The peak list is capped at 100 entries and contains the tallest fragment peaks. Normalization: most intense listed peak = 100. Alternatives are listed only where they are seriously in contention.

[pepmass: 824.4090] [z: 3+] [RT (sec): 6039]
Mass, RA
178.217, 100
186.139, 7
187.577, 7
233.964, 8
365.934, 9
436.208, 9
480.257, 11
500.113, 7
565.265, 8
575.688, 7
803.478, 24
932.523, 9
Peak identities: 480.26 y(4), 803.48 y(7) +PLI, 932.52 y(8) +E
Hits:
  SGK[GG]M[Oxidation]SLIDDDFSLEPLISAFR, probability 0.60
Neutral mass: 2470.205 Da

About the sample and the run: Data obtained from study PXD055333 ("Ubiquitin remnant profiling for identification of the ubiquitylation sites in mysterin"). The sample under study is from Homo sapiens. Experimental condition: strain: HEK293T; material: cells; extract: K-ε-GG ubiquitin remnant peptide enrichment. Protease used: trypsin. Mass spectrometer Orbitrap Fusion Lumos, fragmentation HCD.